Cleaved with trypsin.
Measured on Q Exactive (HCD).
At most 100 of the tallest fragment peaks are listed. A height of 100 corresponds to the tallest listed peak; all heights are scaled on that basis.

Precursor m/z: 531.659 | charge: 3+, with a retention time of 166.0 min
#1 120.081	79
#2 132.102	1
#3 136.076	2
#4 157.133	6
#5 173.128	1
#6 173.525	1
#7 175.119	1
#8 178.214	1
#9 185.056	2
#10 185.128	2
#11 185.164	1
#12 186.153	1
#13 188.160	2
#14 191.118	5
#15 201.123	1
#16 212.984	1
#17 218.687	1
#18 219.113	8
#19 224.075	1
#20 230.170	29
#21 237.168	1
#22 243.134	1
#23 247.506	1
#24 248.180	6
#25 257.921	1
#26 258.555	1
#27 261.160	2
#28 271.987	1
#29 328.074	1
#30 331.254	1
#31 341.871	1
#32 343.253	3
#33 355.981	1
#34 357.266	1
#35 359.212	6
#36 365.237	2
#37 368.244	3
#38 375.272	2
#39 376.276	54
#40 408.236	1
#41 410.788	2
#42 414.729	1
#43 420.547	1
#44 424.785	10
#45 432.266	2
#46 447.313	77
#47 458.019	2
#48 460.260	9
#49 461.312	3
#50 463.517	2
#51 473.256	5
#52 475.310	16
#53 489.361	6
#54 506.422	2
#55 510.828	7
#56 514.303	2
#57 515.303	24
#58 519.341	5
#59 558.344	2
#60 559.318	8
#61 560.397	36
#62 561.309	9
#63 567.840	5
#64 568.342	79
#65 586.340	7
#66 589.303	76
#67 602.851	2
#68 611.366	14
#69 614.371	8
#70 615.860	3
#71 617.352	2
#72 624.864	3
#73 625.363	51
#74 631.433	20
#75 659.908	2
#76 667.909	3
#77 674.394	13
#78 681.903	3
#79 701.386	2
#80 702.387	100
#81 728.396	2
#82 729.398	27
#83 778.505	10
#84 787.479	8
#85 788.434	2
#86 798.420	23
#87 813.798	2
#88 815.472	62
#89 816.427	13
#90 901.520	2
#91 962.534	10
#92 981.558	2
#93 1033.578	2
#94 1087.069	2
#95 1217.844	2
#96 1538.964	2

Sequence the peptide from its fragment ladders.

For the precursor at m/z 531.659 in charge state 3+, the neutral mass is 1591.955 Da.

y series, read from the C-terminus, beginning at water plus a proton (19.018):
y1 376.276: +357.258 = K(+229.16)
y2 447.313: +71.037 = A
y3 560.397: +113.084 = L/I
y4 631.433: +71.036 = A
y5 778.505: +147.072 = F
MH+ minus the last y ion: 814.46 = residues left unassigned

The b ladder begins at 1.007 (a proton) and is read from the N-terminus:
b1 359.212: +358.205 = E with the terminal +229.16
b2 460.260: +101.048 = T
b3 589.303: +129.043 = E
b4 702.387: +113.084 = L/I
b5 815.472: +113.085 = L/I
b6 962.534: +147.062 = F
b7 1033.578: +71.044 = A
Gap from the last b ion to MH+ - H2O: 541.37 = residues left unassigned

Match = (+229.16)-ETELIFALAK(+229.16), mass (calc.) = 1591.959 Da. Telling L from I takes more than these masses.

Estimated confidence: 0.99
Annotation: 376.276 y1, 447.313 y2, 560.397 y3, 631.433 y4, 778.505 y5, 359.212 b1, 460.260 b2, 589.303 b3, 702.387 b4, 815.472 b5, 962.534 b6, 1033.578 b7, 432.266 a2, 561.309 a3, 674.394 a4, 787.479 a5, 157.133 int(AL-CO), 185.128 int(AL), 191.118 int(FA-CO), 219.113 int(FA), 243.134 int(EL), 261.160 int(IF), 120.081 imm(F), 230.170 whole tag